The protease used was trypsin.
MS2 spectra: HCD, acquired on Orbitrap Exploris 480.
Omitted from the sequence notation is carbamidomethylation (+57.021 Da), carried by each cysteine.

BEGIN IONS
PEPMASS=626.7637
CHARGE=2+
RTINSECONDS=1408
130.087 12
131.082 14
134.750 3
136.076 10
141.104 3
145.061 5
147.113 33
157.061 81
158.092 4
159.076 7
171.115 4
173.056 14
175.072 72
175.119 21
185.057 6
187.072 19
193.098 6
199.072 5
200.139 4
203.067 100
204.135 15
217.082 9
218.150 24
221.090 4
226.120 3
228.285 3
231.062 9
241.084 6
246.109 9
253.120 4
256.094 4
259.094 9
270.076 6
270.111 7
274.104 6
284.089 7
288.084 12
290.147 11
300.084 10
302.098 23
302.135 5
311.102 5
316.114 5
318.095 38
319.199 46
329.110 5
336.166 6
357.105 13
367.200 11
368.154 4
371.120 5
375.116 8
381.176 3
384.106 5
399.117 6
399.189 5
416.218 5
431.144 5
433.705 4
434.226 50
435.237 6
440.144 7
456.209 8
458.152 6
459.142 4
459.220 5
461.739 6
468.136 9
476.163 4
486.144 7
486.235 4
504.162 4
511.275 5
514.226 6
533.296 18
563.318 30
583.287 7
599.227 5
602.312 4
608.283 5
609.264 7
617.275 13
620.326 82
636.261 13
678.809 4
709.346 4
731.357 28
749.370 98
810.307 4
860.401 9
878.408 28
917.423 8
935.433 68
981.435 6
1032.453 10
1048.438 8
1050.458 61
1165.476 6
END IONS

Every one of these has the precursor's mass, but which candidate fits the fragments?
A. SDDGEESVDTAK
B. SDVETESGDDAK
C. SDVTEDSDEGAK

Option A.

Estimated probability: 0.99
Annotated peaks:
- y1-NH3, 130.087
- internal DG-CO, 145.061
- y1, 147.113
- internal GE-CO, 159.076
- internal DG, 173.056
- a2, 175.072
- b2-H2O, 185.057
- internal GE, 187.072
- internal ES-H2O, 199.072
- y2-H2O, 200.139
- b2, 203.067
- internal ES, 217.082
- y2, 218.150
- internal DD, 231.062
- internal EE-H2O, 241.084
- internal EE, 259.094
- internal DGE-H2O, 284.089
- internal DDG, 288.084
- b3-H2O, 300.084
- internal DGE, 302.098
- internal SVD, 302.135
- internal GEE, 316.114
- b3, 318.095
- y3, 319.199
- b4-H2O, 357.105
- b4, 375.116
- y4-H2O, 416.218
- internal DGEE, 431.144
- y4, 434.226
- y9-H2O++, 459.220
- a5, 476.163
- b5-H2O, 486.144
- b5, 504.162
- y5, 533.296
- y6-H2O, 602.312
- y6, 620.326
- y7-H2O, 731.357
- y7, 749.370
- y8-H2O, 860.401
- y8, 878.408
- y9-H2O, 917.423
- y9, 935.433
- y10-H2O, 1032.453
- y10, 1050.458
- y11, 1165.476